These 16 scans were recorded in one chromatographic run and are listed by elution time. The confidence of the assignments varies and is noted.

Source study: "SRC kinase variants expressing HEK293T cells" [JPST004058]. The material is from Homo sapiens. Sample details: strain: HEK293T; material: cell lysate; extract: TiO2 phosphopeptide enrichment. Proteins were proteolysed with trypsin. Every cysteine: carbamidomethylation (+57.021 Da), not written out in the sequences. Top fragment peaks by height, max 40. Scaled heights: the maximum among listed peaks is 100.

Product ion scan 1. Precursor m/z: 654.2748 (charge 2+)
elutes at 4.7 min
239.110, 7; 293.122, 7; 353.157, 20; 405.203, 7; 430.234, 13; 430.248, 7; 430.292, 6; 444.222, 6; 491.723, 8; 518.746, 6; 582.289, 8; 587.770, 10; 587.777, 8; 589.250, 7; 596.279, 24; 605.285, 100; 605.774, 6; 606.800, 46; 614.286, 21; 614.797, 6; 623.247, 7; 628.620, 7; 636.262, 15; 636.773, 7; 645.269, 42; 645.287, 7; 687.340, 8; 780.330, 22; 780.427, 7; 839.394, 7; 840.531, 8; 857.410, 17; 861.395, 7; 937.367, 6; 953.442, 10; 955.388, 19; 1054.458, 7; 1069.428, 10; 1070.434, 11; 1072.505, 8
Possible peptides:
1. HTNPSSSS(+79.97)PGTR: 0.60
2. HTNPSSS(+79.97)SPGTR: 0.10
3. HTNPSS(+79.97)SSPGTR: 0.10
Species: Homo sapiens | Precursor neutral mass: 1306.535 Da
Peaks accounted for for the leading candidate:
239.11,b2
353.16,b3
430.23,y4
605.29,precursor-H3PO4++
645.27,precursor-H2O++
780.33,b8-H3PO4
857.41,y9-H3PO4
937.37,y9-H2O
955.39,y9
1069.43,y10
1070.43,y10 isotope
1072.51,y11-H3PO4

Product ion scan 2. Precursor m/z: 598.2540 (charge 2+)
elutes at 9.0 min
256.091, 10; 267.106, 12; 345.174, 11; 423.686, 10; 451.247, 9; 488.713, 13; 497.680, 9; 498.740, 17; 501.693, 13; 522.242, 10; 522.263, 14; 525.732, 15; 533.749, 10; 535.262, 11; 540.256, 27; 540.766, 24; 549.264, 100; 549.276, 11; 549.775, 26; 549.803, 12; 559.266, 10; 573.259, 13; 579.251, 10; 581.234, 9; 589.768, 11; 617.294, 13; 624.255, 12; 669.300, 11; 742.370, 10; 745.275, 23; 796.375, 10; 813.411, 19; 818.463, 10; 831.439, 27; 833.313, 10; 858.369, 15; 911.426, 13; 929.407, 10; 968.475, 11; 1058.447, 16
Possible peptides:
1. HEAISSQES(+79.97)K: 0.45
2. HEAIS(+79.97)SQESK: 0.35
3. HEAISS(+79.97)QESK: 0.20
Species: Homo sapiens | Precursor neutral mass: 1194.493 Da
Peaks accounted for for the leading candidate:
267.11,b2
345.17,y3-H3PO4
549.26,precursor-H3PO4++
745.28,y6
831.44,y8-H3PO4
858.37,y7
929.41,y8
1058.45,y9

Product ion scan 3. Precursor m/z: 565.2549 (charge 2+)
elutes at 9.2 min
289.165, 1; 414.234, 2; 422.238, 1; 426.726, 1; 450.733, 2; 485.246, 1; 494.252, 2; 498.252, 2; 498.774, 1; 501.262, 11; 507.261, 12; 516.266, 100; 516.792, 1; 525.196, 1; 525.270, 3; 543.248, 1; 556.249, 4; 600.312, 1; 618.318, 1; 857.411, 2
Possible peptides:
1. TSS(+79.97)RESLNR: 0.35
2. TS(+79.97)SRESLNR: 0.35
3. T(+79.97)SSRESLNR: 0.25
Species: Homo sapiens | Precursor neutral mass: 1128.495 Da
Peaks accounted for for the leading candidate:
289.17,y2
516.27,precursor-H3PO4++
543.25,b5-H3PO4
556.25,precursor-H2O++
600.31,y5-H2O
618.32,y5
857.41,b8-H3PO4

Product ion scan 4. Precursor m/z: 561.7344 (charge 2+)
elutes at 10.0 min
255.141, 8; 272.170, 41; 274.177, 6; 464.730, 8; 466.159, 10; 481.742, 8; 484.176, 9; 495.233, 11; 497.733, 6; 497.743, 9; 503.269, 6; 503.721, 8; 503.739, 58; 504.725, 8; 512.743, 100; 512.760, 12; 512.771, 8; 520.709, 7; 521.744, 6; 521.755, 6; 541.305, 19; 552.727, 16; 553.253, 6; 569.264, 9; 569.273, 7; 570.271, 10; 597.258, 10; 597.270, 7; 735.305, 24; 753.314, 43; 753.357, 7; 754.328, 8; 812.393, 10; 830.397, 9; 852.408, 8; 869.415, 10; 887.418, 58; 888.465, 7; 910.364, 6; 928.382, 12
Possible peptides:
1. HGSSDISS(+79.97)PR: 0.98
Chemical formula: C41H68N15O20P | Backbone bonds with an ion: 4 of 9 | Species: Homo sapiens | Precursor neutral mass: 1121.454 Da | Order taken from the database: H1-G2, S3-D5, S7-S8, P9-R10
Peaks accounted for:
255.14,y2-NH3
272.17,y2
466.16,b5-H2O
484.18,b5
512.74,precursor-H3PO4++
541.31,y5-H3PO4
552.73,precursor-H2O++
569.26,a6
597.26,b6
753.31,b8-H3PO4
830.40,y8-H3PO4
887.42,y9-H3PO4
910.36,y8-H2O
928.38,y8

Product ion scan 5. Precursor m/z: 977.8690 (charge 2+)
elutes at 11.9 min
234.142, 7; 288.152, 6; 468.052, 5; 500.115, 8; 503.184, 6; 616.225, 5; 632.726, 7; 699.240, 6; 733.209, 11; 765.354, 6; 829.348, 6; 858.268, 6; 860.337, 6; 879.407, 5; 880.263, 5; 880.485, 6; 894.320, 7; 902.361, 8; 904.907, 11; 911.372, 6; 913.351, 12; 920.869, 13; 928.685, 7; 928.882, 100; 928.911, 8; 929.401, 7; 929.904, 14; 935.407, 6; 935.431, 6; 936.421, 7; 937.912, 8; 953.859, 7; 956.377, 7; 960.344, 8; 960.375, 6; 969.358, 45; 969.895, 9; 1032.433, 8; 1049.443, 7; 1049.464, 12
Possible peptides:
1. MSGGSTMS(+79.97)SGGGNTNNSNSK: 0.15
2. MSGGS(+79.97)TMSSGGGNTNNSNSK: 0.15
3. MSGGSTMSS(+79.97)GGGNTNNSNSK: 0.10
4. MSGGST(+79.97)MSSGGGNTNNSNSK: 0.10
Precursor neutral mass: 1953.723 Da
Peaks accounted for for the leading candidate:
234.14,y2
503.18,b6-H2O
928.88,precursor-H3PO4++
935.41,y9
969.36,precursor-NH3++
1032.43,y11-NH3
1049.46,y11

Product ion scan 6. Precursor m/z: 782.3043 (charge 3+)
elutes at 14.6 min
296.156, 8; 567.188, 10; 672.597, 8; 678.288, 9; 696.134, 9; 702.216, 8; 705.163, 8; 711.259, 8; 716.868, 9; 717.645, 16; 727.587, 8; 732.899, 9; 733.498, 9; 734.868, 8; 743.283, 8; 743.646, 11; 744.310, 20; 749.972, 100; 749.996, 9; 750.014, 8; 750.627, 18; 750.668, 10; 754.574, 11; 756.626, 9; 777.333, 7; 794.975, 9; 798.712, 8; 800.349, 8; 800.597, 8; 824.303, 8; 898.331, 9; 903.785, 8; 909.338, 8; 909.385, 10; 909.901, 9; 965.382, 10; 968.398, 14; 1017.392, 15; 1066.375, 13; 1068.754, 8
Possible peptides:
1. EREAANEAGDS(+79.97)SQDEAEDDVK: 0.30
2. EREAANEAGDSS(+79.97)QDEAEDDVK: 0.25
Precursor neutral mass: 2343.891 Da
Peaks accounted for for the leading candidate:
800.35,b7

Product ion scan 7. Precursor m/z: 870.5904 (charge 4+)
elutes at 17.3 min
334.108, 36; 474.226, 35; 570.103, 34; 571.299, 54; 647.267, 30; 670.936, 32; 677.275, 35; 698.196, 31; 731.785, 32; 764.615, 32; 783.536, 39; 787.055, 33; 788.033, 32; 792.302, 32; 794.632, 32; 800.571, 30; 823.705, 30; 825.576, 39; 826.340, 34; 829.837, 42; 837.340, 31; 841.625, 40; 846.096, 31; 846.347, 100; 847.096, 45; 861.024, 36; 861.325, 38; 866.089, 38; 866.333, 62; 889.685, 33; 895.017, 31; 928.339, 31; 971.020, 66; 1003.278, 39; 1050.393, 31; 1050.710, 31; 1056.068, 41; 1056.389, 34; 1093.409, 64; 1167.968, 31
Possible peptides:
1. ALEQQEAES(+79.97)DSSDTEEKDDDDDDEEDVGKR: 0.20
2. ALEQQEAESDSS(+79.97)DTEEKDDDDDDEEDVGKR: 0.15
3. ALEQQEAESDS(+79.97)SDTEEKDDDDDDEEDVGKR: 0.15
4. ALEQQEAESDSSDT(+79.97)EEKDDDDDDEEDVGKR: 0.05
Precursor neutral mass: 3478.332 Da
Peaks accounted for for the leading candidate:
474.23,y8++
846.10,precursor-H3PO4++++
846.35,precursor-H3PO4++++ isotope
866.09,precursor-H2O++++
866.33,precursor-NH3++++
1056.07,y27+++

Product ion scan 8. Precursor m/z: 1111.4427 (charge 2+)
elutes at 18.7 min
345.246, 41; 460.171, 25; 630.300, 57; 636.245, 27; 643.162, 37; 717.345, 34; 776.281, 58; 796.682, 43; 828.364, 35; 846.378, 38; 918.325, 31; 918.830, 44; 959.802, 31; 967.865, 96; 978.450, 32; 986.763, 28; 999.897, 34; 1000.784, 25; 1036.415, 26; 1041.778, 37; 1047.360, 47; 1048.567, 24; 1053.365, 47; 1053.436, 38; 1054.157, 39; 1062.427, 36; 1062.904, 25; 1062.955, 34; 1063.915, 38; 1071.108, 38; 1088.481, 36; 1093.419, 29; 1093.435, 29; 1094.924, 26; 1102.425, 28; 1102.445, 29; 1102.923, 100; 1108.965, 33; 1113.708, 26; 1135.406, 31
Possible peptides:
1. SSLVNESENQSSSSDS(+79.97)EAER: 0.35
2. SSLVNESENQSSSS(+79.97)DSEAER: 0.35
3. SSLVNESENQSS(+79.97)SSDSEAER: 0.10
4. SSLVNESENQSSS(+79.97)SDSEAER: 0.10
Species: Homo sapiens | Precursor neutral mass: 2220.871 Da
Peaks accounted for for the leading candidate:
630.30,b6
717.35,b7
828.36,b8-H2O
846.38,b8
918.33,y16++
918.83,y16++ isotope
967.87,y17++
1036.42,y10-H3PO4
1047.36,y9
1088.48,b10
1102.43,precursor-H2O++
1102.92,precursor-NH3++

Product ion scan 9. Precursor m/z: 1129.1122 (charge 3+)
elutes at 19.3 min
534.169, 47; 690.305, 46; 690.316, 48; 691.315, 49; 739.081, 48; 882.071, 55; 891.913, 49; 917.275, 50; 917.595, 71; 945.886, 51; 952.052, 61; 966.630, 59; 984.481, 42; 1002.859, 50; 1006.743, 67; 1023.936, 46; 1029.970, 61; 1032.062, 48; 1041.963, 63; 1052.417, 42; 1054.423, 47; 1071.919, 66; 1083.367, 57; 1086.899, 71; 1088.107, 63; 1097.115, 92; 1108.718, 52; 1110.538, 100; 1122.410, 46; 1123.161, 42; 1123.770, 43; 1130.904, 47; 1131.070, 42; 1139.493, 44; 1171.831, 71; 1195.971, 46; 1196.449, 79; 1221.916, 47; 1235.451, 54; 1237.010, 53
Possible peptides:
1. SDDES(+79.97)PSTSSGSSDADQRDPAAPEPEEQEER: 0.10
2. SDDESPSTSSGSS(+79.97)DADQRDPAAPEPEEQEER: 0.10
3. SDDESPSTSS(+79.97)GSSDADQRDPAAPEPEEQEER: 0.10
4. SDDESPSTS(+79.97)SGSSDADQRDPAAPEPEEQEER: 0.10
Precursor neutral mass: 3384.315 Da
Peaks accounted for for the leading candidate:
690.31,y5
691.32,y12++
1002.86,b19++
1086.90,b21++
1122.41,b22++
1235.45,b24++

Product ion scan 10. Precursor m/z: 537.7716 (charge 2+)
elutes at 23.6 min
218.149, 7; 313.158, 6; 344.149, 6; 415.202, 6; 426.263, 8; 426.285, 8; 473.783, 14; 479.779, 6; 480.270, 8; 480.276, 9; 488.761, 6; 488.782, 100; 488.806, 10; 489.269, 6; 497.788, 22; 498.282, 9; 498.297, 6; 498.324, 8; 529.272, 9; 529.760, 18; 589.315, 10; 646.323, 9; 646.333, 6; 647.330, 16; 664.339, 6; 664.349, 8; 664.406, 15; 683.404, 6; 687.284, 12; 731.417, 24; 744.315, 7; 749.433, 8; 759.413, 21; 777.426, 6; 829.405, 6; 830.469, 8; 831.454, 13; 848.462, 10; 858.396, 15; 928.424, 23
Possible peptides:
1. RSS(+79.97)LYGIAK: 0.75
2. RS(+79.97)SLYGIAK: 0.25
Species: Homo sapiens | Precursor neutral mass: 1073.529 Da
Peaks accounted for for the leading candidate:
218.15,y2
313.16,b3-H3PO4
344.15,b5++
488.78,precursor-H3PO4++
589.32,b5-H3PO4
646.33,b6-H3PO4
664.41,y6
687.28,b5
744.32,b6
759.41,b7-H3PO4
928.42,b8

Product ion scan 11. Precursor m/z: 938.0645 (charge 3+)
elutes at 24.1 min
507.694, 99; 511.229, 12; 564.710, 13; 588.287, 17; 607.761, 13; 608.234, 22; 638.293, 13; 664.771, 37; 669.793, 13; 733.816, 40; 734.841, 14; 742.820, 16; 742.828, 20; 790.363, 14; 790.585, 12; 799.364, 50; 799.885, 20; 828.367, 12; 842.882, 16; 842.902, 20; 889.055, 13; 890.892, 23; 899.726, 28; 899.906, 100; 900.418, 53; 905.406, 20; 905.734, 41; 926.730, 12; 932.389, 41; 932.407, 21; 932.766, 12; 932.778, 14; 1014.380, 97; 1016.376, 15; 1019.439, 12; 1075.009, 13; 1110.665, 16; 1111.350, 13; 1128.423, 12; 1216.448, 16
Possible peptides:
1. RGPNYTSGYGTNSELSNPSETES(+79.97)ER: 0.25
2. RGPNYTSGYGTNSELSNPSET(+79.97)ESER: 0.25
3. RGPNYTSGYGTNSELSNPS(+79.97)ETESER: 0.10
Precursor neutral mass: 2811.172 Da
Peaks accounted for for the leading candidate:
507.69,y8++
564.71,y9++
588.29,b5
608.23,y10++
664.77,y11++
669.79,b13-NH3++
733.82,b14-H2O++
742.82,b14++
790.36,b15-H2O++
799.36,b15++
842.88,b16++
890.89,b17-H2O++
899.91,b17++
905.41,precursor-H3PO4+++
905.73,precursor-H3PO4+++ isotope
932.39,precursor-NH3+++
1014.38,y8
1128.42,y9

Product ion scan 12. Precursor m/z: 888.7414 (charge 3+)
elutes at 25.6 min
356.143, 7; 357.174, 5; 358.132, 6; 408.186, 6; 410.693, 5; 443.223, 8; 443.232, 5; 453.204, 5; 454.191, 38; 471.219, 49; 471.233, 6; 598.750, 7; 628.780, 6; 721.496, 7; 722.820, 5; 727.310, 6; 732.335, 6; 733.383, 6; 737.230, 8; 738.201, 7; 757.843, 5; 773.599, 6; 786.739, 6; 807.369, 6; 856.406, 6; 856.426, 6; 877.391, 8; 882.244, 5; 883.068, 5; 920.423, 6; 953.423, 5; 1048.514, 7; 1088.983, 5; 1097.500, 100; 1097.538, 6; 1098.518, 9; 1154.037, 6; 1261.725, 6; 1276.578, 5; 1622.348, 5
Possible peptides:
1. AGDNIPEEQPVASTPTTVS(+79.97)DGENKK: 0.30
2. AGDNIPEEQPVAST(+79.97)PTTVSDGENKK: 0.10
3. AGDNIPEEQPVASTPTT(+79.97)VSDGENKK: 0.05
4. AGDNIPEEQPVASTPT(+79.97)TVSDGENKK: 0.05
Precursor neutral mass: 2663.202 Da
Peaks accounted for for the leading candidate:
356.14,internal PEE
357.17,internal ASTP
358.13,b4
443.22,a5
453.20,b5-H2O
454.19,b5-NH3
471.22,b5
757.84,y14++
807.37,y15++
883.07,precursor-NH3+++
1048.51,y20-H3PO4++
1088.98,y20-NH3++
1097.50,y20++
1154.04,y21++

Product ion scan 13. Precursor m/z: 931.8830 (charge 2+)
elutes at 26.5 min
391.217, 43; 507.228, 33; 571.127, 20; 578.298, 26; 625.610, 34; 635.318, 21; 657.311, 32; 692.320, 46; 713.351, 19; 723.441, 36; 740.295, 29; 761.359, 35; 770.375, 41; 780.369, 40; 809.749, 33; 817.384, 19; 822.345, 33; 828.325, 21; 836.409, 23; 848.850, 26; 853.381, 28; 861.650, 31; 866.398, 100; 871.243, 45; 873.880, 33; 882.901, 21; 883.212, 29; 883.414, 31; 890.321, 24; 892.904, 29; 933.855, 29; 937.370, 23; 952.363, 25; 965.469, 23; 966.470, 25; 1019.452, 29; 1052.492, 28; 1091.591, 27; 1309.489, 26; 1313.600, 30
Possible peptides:
1. GYYS(+79.97)PYSVSGSGSTAGSR: 0.70
2. GYYSPY(+79.97)SVSGSGSTAGSR: 0.10
Precursor neutral mass: 1861.751 Da
Peaks accounted for for the leading candidate:
578.30,y6
635.32,y7
740.30,y15++
761.36,y9-H2O
866.40,y10
882.90,precursor-H3PO4++
965.47,y11
966.47,y11 isotope
1052.49,y12

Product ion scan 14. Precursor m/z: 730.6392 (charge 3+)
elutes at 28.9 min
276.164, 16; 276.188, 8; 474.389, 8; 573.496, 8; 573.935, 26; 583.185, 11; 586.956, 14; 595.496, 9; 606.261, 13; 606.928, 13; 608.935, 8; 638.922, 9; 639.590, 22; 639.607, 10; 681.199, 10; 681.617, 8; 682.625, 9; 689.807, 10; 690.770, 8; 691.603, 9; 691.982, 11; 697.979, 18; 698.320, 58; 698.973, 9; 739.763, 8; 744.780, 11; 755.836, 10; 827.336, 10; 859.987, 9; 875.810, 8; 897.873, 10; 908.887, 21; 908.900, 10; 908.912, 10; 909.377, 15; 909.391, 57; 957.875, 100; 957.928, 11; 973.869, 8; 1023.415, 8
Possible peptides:
1. FKPPLEGSEDS(+79.97)ETEHT(+79.97)VK: 0.10
2. FKPPLEGSEDS(+79.97)ET(+79.97)EHTVK: 0.10
3. FKPPLEGS(+79.97)EDSET(+79.97)EHTVK: 0.10
4. FKPPLEGS(+79.97)EDSETEHT(+79.97)VK: 0.10
Precursor neutral mass: 2188.896 Da
Peaks accounted for for the leading candidate:
638.92,y16+++
681.62,y17+++
690.77,y12-H3PO4++
697.98,precursor-H3PO4+++
739.76,y12++
908.89,y16-H3PO4++
957.88,y16++

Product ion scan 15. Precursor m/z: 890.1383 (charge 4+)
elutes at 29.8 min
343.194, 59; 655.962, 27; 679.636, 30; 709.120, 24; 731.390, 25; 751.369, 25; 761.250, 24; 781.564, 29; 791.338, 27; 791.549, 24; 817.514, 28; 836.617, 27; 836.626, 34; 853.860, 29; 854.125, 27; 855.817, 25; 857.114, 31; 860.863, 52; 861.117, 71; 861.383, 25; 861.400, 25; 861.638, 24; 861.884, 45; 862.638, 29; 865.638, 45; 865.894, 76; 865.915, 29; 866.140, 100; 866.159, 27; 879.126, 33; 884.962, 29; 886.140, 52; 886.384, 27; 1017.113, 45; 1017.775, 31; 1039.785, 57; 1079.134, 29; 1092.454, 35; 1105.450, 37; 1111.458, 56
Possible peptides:
1. LLGPAPEDDGGHNDHSQPQASQDQDSHTLS(+79.97)PQV: 0.50
2. LLGPAPEDDGGHNDHSQPQASQDQDSHT(+79.97)LSPQV: 0.05
Precursor neutral mass: 3556.524 Da
Peaks accounted for for the leading candidate:
343.19,y3
655.96,b19+++
679.64,b20+++
860.86,y15++
861.38,y7
861.88,b17-H2O++
865.64,precursor-H3PO4++++
865.89,precursor-H3PO4++++ isotope
866.14,precursor-H3PO4++++ 2nd isotope

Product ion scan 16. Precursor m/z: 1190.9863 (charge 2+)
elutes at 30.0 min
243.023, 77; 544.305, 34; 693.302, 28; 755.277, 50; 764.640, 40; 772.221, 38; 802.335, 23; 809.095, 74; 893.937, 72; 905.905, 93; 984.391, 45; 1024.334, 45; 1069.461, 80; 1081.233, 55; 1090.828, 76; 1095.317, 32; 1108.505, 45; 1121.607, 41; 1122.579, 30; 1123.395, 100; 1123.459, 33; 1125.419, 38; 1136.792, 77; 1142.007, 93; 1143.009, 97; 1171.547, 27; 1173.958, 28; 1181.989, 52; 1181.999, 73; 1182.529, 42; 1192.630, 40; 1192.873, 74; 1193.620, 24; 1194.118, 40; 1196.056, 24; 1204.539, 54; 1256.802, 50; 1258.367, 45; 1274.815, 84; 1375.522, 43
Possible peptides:
1. RSS(+79.97)PDDGNDVSPYSLS(+79.97)PVSNK: 0.25
2. RSS(+79.97)PDDGNDVSPY(+79.97)SLSPVSNK: 0.10
3. RS(+79.97)SPDDGNDVSPYSLS(+79.97)PVSNK: 0.10
Precursor neutral mass: 2379.958 Da
Peaks accounted for for the leading candidate:
544.31,y5
693.30,y6-H2O
1024.33,b9
1123.40,b10
1142.01,precursor-H3PO4++
1171.55,y10
1181.99,precursor-H2O++